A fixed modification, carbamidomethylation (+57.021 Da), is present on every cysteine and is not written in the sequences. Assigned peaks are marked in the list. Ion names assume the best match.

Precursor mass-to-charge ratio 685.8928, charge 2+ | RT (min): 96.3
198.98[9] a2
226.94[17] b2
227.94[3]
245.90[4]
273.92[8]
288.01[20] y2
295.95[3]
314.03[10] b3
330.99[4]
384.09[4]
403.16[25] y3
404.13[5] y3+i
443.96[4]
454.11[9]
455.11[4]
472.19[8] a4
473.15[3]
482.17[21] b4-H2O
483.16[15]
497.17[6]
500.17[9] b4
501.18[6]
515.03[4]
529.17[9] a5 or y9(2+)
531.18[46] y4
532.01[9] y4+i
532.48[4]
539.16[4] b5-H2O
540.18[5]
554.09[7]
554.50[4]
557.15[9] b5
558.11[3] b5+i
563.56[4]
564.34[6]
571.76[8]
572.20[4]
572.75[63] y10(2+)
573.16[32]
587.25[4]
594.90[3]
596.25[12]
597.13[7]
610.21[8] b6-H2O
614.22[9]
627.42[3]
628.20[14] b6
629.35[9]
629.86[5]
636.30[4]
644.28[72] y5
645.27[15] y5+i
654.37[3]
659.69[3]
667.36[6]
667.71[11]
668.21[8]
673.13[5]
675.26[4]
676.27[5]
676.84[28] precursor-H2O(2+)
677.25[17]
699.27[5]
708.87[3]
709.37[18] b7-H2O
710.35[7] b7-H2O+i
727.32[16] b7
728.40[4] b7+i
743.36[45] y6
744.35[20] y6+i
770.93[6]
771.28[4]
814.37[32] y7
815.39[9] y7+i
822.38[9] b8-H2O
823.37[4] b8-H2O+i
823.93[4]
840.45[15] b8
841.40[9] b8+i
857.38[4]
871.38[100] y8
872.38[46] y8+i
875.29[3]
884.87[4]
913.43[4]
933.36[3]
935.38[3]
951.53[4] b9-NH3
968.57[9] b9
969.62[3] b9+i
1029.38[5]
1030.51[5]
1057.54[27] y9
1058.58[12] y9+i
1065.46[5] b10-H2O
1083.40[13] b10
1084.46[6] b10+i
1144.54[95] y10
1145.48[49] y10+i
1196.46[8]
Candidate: IISWGAVIQDLR (0.99)
Mods: none | Molecular formula: C63H103N17O17 | Calculated monoisotopic mass: 1369.7718 Da | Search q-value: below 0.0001

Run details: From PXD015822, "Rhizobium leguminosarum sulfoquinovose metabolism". organism=Rhizobium cf. leguminosarum. Enzyme used for proteolysis: trypsin. Acquisition details: instrument LTQ Orbitrap Elite, fragmentation CID. Fragment masses are of low resolution, good to about 0.5 m/z.